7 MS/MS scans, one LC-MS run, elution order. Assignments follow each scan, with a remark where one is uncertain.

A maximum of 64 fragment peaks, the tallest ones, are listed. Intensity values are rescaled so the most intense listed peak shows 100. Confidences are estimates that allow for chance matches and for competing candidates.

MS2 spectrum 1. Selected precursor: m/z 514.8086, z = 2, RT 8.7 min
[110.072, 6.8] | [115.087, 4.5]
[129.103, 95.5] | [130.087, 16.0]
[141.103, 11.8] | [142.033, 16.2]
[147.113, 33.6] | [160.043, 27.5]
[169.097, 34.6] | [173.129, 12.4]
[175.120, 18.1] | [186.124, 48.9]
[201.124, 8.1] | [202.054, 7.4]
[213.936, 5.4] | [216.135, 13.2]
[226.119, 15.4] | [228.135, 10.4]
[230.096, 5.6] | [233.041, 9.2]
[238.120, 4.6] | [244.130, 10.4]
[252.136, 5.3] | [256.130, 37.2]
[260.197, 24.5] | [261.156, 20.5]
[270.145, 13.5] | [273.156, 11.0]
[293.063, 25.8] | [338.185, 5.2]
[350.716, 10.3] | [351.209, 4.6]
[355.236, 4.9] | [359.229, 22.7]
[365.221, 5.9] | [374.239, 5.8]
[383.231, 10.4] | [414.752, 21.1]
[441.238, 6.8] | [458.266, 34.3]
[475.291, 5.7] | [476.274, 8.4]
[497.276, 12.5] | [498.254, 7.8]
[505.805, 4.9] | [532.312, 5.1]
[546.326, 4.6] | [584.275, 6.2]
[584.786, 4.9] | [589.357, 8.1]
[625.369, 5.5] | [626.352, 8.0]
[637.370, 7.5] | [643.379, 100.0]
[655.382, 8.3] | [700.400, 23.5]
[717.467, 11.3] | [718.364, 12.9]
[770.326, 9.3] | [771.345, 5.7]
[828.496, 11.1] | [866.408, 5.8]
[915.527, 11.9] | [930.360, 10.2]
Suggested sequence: LSK[Carbamidomethyl]PATLNK [0.75]
Explained peaks:
ion	m/z
y6	643.379
y1-H2O	129.103
y8^2	458.266
y1	147.113
y7^2	414.752
y2	261.156
y1-NH3	130.087
int(PAT)	270.145
int(PATLN)	497.276
a2	173.129
y8	915.527
y7	828.496
y2-NH3	244.130
int(PATL)	383.231
b6	655.382
b2	201.124
y6-NH3	626.352
b6-H2O	637.370
y3	374.239
y4	475.291
y6-H2O	625.369
int(PAT-H2O)	252.136
parent-H2O^2	505.805
y5	546.326

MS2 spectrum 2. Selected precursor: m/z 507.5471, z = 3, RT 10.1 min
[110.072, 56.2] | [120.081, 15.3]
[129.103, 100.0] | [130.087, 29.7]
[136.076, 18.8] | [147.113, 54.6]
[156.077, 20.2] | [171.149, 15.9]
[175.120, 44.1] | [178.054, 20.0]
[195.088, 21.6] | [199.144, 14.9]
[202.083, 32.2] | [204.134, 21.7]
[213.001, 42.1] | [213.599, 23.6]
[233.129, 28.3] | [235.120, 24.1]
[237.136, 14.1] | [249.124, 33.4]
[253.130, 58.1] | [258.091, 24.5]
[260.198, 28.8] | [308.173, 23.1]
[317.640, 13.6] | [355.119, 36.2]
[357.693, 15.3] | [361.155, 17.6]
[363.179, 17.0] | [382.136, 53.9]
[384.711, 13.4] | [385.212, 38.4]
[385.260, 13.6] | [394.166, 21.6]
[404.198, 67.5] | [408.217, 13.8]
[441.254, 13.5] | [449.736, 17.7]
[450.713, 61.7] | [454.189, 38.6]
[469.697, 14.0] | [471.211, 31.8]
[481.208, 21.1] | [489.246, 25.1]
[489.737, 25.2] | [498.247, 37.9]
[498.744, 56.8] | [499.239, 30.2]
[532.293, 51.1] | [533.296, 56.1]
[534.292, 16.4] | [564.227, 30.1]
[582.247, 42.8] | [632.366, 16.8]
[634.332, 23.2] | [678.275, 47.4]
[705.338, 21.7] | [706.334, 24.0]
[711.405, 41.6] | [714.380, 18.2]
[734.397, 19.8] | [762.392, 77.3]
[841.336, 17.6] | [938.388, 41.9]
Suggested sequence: GHC[Carbamidomethyl]VQPYNC[Carbamidomethyl]PC[Carbamidomethyl]K with an M+1 precursor [0.99]
Cleavages seen: 9 of 11 | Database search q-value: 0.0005
Explained peaks:
ion	m/z
y1-H2O	129.103
y3	404.198
Imm-H	110.072
y1	147.113
y5	678.275
b5	582.247
y7	938.388
b4	454.189
b3	355.119
y4	564.227
y1-NH3	130.087
b2	195.088
Imm-Y	136.076
y6	841.336
y7^2	469.697

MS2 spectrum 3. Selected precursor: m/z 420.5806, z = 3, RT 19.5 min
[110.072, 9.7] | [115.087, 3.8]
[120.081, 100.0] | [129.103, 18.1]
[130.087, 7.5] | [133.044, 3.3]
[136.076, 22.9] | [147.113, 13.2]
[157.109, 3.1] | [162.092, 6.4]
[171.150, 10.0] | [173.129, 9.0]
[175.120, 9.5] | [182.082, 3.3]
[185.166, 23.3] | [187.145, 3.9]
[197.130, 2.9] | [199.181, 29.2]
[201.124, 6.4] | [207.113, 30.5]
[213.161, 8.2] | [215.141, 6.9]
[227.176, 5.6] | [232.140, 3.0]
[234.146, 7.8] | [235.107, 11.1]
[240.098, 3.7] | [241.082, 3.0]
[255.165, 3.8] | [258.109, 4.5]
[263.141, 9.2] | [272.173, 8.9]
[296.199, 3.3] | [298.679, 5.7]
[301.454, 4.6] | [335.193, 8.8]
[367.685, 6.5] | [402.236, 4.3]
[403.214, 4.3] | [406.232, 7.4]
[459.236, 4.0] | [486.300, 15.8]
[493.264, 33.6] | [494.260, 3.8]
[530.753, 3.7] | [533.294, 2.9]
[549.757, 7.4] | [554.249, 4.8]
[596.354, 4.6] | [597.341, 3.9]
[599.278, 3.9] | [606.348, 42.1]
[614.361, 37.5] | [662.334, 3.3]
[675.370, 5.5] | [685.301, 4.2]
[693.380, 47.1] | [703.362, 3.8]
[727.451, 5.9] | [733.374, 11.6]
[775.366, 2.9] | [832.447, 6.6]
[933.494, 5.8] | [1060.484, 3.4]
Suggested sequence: IVLTVAEEKEK with an M+1 precursor [0.90]
Cleavages seen: 7 of 10 | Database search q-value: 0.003
Explained peaks:
ion	m/z
a2	185.166
y1-H2O	129.103
y1	147.113
y6	733.374
b2	213.161
y1-NH3	130.087
y7	832.447
y8	933.494
y5	662.334
y4	533.294

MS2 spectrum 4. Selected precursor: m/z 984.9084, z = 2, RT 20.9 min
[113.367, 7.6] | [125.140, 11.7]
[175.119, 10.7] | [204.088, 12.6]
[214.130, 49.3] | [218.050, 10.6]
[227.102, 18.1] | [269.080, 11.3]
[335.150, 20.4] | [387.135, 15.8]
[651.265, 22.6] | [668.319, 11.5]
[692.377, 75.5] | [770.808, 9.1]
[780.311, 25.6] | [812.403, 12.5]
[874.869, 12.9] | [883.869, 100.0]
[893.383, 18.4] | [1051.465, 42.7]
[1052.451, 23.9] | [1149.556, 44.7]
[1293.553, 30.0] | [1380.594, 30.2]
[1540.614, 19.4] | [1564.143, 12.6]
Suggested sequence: NSPEC[Carbamidomethyl]SGGQGTLEC[Carbamidomethyl]GVC[Carbamidomethyl]R with an M+1 precursor [0.99]
Cleavages seen: 10 of 17 | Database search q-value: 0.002
Explained peaks:
ion	m/z
y16^2	883.869
y9	1051.465
y13	1380.594
y12	1293.553
y6	780.311
y5	651.265
y2	335.150
y14	1540.614
y7	893.383
int(PE)	227.102
y16-H2O^2	874.869
y1	175.119
y14^2	770.808

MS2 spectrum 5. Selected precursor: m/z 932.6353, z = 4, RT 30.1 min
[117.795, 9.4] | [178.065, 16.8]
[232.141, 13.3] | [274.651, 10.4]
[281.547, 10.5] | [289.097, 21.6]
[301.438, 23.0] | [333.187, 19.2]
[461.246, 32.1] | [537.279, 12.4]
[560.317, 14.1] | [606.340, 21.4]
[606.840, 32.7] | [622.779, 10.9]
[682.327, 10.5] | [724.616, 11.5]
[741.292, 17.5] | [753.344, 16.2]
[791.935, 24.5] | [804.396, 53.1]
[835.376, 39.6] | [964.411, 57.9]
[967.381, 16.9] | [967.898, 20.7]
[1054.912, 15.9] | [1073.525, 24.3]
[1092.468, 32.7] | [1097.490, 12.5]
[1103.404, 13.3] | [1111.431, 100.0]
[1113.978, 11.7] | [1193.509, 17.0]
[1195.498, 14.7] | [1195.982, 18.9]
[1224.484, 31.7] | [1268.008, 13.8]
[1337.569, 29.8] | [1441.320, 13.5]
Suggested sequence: C[Carbamidomethyl]QPGYHSLSEAGC[Carbamidomethyl]RPC[Carbamidomethyl]SC[Carbamidomethyl]NPAGSTQEC[Carbamidomethyl]DVQTGR with an M+1 precursor [0.90]
Cleavages seen: 11 of 32 | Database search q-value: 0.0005
Explained peaks:
ion	m/z
b19^2	1111.431
y8	964.411
y7	835.376
y9	1092.468
y4	461.246
y12	1337.569
b2	289.097
y3	333.187
b19^3	741.292
y10	1193.509
y14^2	753.344
b21^2	1195.498
y5	560.317
y2	232.141

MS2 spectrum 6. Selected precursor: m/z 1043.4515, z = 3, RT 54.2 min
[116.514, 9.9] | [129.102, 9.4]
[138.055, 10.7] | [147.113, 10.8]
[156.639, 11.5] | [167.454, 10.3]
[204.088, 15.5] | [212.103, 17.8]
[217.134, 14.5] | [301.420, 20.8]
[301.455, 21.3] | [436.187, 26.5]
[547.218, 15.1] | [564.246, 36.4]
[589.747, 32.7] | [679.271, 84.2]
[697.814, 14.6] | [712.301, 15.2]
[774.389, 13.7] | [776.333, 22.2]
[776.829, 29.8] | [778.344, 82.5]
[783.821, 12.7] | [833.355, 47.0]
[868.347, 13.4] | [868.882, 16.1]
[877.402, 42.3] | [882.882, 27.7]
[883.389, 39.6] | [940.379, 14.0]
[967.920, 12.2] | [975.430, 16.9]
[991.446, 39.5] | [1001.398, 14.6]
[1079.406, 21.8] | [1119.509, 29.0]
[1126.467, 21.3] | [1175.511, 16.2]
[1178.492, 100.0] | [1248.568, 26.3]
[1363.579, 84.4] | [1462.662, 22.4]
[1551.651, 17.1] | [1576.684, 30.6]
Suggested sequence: VPNPTHQC[Carbamidomethyl]EDPFENVDEQNVVDQC[Carbamidomethyl]EK with an M+1 precursor [0.99]
Cleavages seen: 14 of 25 | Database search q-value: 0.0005
Explained peaks:
ion	m/z
b10	1178.492
y11	1363.579
y5	679.271
y6	778.344
b14^2	833.355
y7	877.402
b15^2 M+1	883.389
y8	991.446
y4	564.246
b10^2	589.747
y13	1576.684
b13^2 M+1	776.829
y9	1119.509
b15^2	882.882
y3	436.187
y10	1248.568
y12	1462.662
b13^2	776.333
int(PN)	212.103
b13	1551.651
y16^2	975.430
b20^2	1175.511
y4-NH3	547.218
b7	774.389
y1	147.113
y1-H2O	129.102

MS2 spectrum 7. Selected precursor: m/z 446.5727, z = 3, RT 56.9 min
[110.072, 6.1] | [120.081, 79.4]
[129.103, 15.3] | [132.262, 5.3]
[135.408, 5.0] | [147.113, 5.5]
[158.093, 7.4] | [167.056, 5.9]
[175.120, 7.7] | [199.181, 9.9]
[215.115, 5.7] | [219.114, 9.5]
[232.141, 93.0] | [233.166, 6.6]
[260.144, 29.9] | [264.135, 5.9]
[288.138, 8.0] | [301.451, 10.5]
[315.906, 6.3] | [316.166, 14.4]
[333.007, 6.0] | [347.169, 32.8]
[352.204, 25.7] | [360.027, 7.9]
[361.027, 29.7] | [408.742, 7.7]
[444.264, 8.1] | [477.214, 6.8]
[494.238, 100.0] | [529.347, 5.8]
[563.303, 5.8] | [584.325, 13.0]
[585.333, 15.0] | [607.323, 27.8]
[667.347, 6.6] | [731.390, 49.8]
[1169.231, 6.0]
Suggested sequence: [Carbamyl]-MLKPAFIFDGR [0.80]
Explained peaks:
ion	m/z
y4	494.238
y2	232.141
Imm-F	120.081
b6	731.390
y3	347.169
a2	260.144
y5	607.323
int(PAF)	316.166
b5	584.325
int(AF)	219.114
int(KPAF)	444.264
b2	288.138
y1	175.120
y1-NH3	158.093
y4-NH3	477.214
y2-NH3	215.115

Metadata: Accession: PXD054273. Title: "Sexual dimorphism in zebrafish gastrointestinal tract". Biological source: Danio rerio. Label-free proteomics of the zebrafish gastrointestinal tract to identify proteins underlying sexual dimorphism in digestion, absorption and drug metabolism. Conditions of this sample: material: gastrointestinal tract. Proteolysis was carried out with trypsin. The mass spectrometer used was Q Exactive HF, with HCD as the fragmentation method.